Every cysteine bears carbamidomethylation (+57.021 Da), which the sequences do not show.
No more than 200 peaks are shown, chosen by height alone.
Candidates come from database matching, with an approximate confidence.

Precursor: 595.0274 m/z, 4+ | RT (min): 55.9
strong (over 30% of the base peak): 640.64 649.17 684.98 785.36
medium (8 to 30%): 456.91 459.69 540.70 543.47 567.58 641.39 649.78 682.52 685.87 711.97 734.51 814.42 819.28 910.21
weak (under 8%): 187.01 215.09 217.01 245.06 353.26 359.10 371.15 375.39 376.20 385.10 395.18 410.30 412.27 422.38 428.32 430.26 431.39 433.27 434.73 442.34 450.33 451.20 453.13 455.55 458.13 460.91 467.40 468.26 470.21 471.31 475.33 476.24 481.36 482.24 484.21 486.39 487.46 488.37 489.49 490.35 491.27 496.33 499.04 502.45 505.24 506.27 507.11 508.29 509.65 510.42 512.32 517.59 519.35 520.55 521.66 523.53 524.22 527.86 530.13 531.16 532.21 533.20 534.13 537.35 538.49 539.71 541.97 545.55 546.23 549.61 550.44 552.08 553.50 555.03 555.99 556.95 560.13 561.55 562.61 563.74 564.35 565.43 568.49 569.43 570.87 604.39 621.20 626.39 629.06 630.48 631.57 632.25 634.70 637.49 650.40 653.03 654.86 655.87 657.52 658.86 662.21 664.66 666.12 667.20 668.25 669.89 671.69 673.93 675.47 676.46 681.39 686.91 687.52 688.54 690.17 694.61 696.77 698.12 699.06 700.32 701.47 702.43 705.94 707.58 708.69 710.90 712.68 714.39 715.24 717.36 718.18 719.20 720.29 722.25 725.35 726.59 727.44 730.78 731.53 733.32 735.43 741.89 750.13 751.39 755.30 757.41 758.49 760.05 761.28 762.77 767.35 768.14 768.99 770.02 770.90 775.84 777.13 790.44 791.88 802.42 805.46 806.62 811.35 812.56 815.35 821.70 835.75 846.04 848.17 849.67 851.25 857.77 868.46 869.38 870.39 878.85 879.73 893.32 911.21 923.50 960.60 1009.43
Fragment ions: y6 (682.52) | y7 +E (811.35) | y8 +G (868.46) | y12²⁺ (649.17) | y13²⁺ +A (684.98) | y13³⁺ (456.91) | y14²⁺ +V (734.51) | y15²⁺ +C (814.42) | y15³⁺ (543.47) | y17³⁺ +YE (640.64) | y19³⁺ +NV (711.97) | b2 +DE (245.06) | b3 +N (359.10) | b5 +VY (621.20) | b7 +EC (910.21) | b8 +V (1009.43) | b9²⁺ +A (540.70) | y8 M+1 (869.38) | b7 M+1 (911.21)
Top hit: DENVYECVAQN[Deamidated]SVGEITIHAK [60%]; alternatively DENVYECVAQ[Deamidated]NSVGEITIHAK [35%]
The peaks do not settle the modification site.
Taxon: Mus musculus

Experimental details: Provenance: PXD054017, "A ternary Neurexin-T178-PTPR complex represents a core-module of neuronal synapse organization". Species listed for the study: Mus musculus and Rattus norvegicus. The sample: material: brain membrane fraction; treatment: affinity purification with anti-PTPRS; method: Orbitrap Elite, CID top10. Enzyme: trypsin. Precursor fragmentation: CID. Fragment m/z values are accurate only to about 0.5.